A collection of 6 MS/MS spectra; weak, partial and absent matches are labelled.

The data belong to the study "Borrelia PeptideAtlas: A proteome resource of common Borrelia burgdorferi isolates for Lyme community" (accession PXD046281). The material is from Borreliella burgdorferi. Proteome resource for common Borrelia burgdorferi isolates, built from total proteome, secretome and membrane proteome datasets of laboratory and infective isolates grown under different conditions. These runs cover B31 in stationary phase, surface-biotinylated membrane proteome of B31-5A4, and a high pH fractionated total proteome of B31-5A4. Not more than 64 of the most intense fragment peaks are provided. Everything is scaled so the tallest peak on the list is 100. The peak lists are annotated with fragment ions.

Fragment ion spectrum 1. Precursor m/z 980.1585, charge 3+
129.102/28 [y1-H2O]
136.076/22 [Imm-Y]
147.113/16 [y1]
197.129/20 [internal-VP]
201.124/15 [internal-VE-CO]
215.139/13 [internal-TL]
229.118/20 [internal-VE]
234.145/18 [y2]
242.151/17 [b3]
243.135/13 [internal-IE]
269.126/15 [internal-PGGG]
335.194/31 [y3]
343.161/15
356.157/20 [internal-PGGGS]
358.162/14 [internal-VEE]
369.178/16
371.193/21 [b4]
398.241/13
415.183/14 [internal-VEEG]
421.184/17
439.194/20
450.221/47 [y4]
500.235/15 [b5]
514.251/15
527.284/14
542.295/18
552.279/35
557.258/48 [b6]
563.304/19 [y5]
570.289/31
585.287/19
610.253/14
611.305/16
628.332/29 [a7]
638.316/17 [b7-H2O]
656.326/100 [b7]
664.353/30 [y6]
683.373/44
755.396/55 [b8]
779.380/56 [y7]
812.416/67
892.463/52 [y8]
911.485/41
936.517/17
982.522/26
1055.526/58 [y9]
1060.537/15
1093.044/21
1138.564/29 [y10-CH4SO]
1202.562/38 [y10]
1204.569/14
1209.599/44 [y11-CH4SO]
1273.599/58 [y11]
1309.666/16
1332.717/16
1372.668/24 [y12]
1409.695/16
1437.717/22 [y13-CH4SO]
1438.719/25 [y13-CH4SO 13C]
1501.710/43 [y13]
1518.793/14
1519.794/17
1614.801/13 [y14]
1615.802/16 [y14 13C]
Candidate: AAVEEGVVPGGGSTLIEVAM(+15.99)YLDTIDTSK
How sure: near certain
Intensity explained: 67%

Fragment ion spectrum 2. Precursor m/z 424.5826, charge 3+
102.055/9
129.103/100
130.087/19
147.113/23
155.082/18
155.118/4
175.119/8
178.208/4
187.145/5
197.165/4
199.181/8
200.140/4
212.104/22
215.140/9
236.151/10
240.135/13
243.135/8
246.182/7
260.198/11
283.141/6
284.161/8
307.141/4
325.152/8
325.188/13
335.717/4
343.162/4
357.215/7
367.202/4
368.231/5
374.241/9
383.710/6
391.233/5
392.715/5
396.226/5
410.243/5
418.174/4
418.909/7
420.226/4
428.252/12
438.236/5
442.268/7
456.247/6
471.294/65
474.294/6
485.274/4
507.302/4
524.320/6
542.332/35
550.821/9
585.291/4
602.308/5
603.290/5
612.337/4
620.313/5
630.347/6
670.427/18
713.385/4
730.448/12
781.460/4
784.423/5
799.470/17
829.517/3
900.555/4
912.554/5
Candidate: unknown

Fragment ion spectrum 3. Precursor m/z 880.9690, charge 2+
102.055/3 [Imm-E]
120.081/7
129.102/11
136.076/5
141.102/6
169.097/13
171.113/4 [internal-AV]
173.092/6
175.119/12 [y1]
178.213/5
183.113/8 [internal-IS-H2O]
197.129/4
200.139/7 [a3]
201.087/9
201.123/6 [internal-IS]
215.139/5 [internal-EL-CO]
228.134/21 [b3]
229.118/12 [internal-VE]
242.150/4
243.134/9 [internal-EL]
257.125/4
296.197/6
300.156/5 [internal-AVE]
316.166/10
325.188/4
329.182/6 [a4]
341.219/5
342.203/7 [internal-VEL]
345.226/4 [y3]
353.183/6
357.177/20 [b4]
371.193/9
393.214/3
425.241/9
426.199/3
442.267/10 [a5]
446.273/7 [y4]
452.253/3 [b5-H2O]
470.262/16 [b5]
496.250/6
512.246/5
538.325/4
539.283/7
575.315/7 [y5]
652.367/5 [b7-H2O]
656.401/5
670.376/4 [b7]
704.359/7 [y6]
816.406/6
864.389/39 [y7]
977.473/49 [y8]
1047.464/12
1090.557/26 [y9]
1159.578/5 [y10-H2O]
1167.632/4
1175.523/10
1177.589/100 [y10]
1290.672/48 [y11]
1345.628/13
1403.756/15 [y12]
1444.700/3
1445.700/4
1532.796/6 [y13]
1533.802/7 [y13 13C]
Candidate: GAVELISLIC(+57.02)EETGIR isolated at M+1
How sure: near certain
Intensity explained: 70%

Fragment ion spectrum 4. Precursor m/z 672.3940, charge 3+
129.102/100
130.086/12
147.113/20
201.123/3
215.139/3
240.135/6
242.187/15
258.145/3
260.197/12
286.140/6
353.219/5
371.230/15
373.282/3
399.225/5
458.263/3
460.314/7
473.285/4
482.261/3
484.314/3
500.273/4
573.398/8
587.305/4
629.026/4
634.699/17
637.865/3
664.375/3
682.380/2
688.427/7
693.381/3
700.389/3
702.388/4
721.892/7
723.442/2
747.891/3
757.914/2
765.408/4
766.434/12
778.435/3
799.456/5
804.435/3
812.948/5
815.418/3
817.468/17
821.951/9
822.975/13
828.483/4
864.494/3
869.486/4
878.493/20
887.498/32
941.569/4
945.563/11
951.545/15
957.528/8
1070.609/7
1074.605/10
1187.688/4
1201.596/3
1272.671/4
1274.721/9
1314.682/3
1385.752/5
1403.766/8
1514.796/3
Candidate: none found

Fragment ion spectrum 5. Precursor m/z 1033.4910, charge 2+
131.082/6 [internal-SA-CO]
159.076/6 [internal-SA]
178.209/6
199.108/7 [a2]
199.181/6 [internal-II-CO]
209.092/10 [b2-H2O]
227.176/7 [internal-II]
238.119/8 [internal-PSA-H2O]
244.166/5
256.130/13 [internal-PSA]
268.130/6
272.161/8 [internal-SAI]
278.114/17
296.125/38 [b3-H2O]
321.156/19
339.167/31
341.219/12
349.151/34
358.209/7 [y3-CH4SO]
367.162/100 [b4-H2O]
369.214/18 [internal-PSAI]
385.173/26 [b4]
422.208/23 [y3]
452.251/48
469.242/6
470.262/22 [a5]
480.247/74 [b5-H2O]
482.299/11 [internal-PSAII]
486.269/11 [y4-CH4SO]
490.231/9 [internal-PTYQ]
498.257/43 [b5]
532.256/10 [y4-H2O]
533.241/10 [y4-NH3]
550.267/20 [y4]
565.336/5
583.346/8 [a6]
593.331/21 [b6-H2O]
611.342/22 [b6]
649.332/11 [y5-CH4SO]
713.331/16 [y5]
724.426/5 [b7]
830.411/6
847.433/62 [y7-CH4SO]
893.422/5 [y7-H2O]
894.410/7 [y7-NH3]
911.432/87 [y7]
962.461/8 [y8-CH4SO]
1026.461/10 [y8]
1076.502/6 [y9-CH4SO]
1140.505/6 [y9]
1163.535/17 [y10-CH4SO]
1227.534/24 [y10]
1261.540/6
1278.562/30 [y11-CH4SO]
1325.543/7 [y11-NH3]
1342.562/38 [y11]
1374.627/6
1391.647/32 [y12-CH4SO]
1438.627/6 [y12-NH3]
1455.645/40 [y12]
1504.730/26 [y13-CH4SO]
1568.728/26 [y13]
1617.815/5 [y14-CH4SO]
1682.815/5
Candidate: EPSAIIIDSNDPTYQM(+15.99)QK
How sure: near certain
Intensity explained: 83%

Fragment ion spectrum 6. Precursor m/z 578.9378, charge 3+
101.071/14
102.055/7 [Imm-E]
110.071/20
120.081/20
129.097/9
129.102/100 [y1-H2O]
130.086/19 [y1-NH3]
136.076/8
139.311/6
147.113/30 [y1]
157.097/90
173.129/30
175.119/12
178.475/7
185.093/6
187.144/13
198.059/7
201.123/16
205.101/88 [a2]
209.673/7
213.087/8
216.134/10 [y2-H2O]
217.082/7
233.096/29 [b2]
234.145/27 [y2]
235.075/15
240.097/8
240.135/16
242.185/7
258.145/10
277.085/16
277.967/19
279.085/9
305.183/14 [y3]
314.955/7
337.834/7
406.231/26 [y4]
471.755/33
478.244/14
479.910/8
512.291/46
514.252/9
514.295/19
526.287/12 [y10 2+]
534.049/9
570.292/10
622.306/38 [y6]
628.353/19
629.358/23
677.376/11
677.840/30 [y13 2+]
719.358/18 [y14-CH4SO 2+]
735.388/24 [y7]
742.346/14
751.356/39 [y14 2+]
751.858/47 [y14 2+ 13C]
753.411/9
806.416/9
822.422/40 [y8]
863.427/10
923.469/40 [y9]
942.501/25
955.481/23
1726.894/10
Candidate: TMM(+15.99)SSEKTSLSETASK isolated at M+1
How sure: near certain
Intensity explained: 48%